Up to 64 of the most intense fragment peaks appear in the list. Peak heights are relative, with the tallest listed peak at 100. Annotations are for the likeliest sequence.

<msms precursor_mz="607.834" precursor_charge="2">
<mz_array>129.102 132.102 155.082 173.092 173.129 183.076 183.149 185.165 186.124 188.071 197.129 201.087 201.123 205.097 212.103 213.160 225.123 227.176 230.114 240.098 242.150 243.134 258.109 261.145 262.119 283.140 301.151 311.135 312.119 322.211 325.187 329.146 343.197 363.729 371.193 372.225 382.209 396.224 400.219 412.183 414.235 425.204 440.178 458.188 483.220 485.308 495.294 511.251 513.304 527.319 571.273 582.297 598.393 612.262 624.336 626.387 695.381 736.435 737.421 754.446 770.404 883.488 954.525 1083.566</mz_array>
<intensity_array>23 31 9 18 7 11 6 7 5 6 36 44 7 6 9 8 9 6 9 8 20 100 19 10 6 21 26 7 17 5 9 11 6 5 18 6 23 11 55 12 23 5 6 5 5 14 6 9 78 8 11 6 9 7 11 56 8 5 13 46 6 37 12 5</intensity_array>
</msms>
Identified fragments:
132.102 → y1
173.092 → internal EA-CO
183.076 → internal EA-H2O
185.165 → internal VI-CO
186.124 → internal GK
201.087 → internal EA
213.160 → internal VI
227.176 → internal IL
230.114 → internal QE-CO
240.098 → internal QE-H2O
242.150 → internal LQ
243.134 → y2-H2O
258.109 → internal QE
261.145 → y2
283.140 → b3-H2O
301.151 → b3
311.135 → internal QEA-H2O
329.146 → internal QEA
371.193 → internal LQE
372.225 → a4
382.209 → b4-H2O
400.219 → b4
458.188 → internal QEAE
485.308 → a5
495.294 → b5-H2O
513.304 → b5
571.273 → y5-H2O
598.393 → a6
626.387 → b6
736.435 → b7-H2O
737.421 → b7-NH3
754.446 → b7
883.488 → b8
954.525 → b9
1083.566 → b10
Proposed peptides:
1) DGKVILQEAEL | 0.99
Chemical formula: C53H91N13O19
Theoretical neutral mass: 1213.6554 Da
Cleavages seen: 8 of 10
Precursor neutral mass: 1213.653 Da
Specificity: one end was not made by the enzyme
Order taken from the database: D1-K3

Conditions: The sample material stems from Caenorhabditis elegans. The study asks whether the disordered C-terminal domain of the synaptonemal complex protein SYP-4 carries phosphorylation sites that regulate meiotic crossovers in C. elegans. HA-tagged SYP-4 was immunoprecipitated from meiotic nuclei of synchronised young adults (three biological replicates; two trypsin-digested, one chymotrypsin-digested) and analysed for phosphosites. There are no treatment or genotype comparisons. Experimental condition: strain: syp-4::ha(ie29); gfp::cosa-1(meIs8); genotype: HA-tagged SYP-4, GFP-tagged COSA-1; material: meiotic nuclei from germline; time: young adult (48 hours after L1); medium: peptone-enriched nematode growth medium with E. coli OP50; treatment: bait: anti-HA antibody (SYP-4::HA); extract: anti-HA immunoprecipitation, in-gel digestion. Digestion of the proteins employed chymotrypsin.